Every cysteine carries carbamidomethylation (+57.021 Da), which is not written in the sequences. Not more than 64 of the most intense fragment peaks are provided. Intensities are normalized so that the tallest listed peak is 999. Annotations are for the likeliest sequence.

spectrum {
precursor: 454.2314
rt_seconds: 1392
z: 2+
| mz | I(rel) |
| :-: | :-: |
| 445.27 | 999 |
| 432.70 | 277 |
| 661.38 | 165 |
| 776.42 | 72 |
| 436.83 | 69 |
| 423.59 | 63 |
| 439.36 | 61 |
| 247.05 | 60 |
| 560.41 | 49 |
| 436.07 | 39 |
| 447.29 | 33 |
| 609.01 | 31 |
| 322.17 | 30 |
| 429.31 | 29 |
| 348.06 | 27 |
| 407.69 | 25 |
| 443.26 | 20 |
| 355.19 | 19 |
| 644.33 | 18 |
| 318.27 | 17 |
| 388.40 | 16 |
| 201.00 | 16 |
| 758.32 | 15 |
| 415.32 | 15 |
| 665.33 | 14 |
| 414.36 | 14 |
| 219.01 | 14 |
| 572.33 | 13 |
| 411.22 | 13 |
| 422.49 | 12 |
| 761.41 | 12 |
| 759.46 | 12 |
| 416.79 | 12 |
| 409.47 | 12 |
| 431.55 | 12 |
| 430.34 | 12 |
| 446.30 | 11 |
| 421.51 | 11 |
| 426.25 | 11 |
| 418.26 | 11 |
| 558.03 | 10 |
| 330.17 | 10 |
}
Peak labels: 447.29 y3, 560.41 y4, 661.38 y5, 776.42 y6, 247.05 b2, 348.06 b3, 429.31 y3-H2O, 322.17 y5-H2O++, 443.26 b4-H2O, 445.27 prec-H2O++, 430.34 y3-H2O isotope
Best candidate: MDTIEK[Carbamyl]K (confidence 90%)
Modified residues: carbamylation on K6
Chemical formula: C37H66N10O14S
Precursor error: +0.2 ppm
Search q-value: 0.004
Source protein: Transketolase (tkt, P45694)
Protein's organism: Bacillus subtilis
Neutral mass: 906.448 Da
Residues the ladder does not order: E5-K7

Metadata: Organism: Bacillus subtilis subsp. subtilis str. 168. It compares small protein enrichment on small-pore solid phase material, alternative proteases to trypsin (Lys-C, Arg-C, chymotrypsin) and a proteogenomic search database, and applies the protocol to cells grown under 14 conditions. Enzyme used for proteolysis: trypsin. Ions fragmented via CID. Fragment m/z values are accurate only to about 0.5.